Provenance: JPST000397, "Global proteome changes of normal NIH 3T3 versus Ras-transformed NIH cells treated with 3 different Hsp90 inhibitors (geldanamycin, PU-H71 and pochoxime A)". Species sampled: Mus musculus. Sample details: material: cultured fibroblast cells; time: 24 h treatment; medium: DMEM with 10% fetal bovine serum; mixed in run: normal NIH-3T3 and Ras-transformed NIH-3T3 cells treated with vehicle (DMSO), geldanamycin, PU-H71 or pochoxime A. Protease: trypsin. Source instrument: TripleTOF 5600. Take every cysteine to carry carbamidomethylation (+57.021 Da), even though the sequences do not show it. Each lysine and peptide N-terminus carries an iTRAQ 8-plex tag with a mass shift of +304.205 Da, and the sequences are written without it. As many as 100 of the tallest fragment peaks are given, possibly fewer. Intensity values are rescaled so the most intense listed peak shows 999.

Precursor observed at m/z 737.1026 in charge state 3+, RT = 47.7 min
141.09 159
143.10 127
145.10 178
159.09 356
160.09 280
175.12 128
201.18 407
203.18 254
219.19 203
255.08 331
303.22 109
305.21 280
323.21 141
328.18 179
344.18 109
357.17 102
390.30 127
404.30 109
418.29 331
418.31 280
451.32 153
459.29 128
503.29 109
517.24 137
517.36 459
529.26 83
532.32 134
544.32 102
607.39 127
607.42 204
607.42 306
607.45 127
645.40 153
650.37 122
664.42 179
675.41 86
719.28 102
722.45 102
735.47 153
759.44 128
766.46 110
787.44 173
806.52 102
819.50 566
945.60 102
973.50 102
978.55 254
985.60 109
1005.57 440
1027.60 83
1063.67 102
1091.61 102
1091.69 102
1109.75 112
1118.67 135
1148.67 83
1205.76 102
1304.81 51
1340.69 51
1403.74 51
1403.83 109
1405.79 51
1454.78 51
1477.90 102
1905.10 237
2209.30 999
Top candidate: IVFAADGLLWPDKR, probability 99%
Formula: C90[13C]14H165N25[15N]2O25
Precursor mass error: -0.9 ppm
Share of listed intensity explained: 31%
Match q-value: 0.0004
Protein's organism: Mus musculus
Precursor neutral mass: 2208.286 Da
Stretches of unproven order: I1-V2, F3-A4, D6-G7
Peak labels: 159.09: immonium W, 175.12: y1, 305.21: cleaved tag, 357.17: internal-ADGL, 390.30: a1, 503.29: y5 2+, 517.36: b2, 607.42: y2, 722.45: y3, 735.47: b4, 806.52: b5, 819.50: y4, 978.55: b7, 1005.57: y5, 1118.67: y6